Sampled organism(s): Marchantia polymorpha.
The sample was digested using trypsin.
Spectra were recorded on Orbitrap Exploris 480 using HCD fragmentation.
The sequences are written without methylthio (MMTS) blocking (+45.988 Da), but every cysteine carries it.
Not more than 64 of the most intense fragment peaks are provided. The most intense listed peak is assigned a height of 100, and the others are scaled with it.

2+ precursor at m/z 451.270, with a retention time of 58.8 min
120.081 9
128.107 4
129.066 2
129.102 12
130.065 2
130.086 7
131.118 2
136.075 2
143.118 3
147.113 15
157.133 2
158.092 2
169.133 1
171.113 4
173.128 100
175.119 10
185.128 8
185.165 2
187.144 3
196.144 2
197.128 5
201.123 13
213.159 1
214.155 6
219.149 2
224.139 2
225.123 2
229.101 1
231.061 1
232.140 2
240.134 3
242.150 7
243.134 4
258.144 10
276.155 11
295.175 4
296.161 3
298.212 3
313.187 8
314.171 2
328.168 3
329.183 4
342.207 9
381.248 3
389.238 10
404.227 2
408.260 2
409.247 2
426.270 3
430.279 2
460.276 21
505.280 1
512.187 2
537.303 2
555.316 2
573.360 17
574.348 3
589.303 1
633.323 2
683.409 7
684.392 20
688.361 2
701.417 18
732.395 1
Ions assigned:
- 147.113: y1
- 276.155: y2
- 389.238: y3
- 460.276: y4
- 573.360: y5
- 701.417: y6
- 201.123: b2
- 329.183: b3
- 129.102: y1-H2O
- 130.086: y1-NH3
- 258.144: y2-H2O
- 683.409: y6-H2O
- 684.392: y6-NH3
- 342.207: y6-H2O++
- 173.128: a2
- 157.133: internal IA-CO
- 185.128: internal IA
- 214.155: internal LQ-CO
- 225.123: internal LE-H2O
- 242.150: internal LQ
- 243.134: internal LE
- 296.161: internal ALE-H2O
- 298.212: internal IAL
- 313.187: internal QIA
- 314.171: internal ALE
- 426.270: internal LQIA
Interpretation: SLQIALEK
ID confidence: very high
Elemental formula: C40H72N10O13; Bonds covered: 6 of 7; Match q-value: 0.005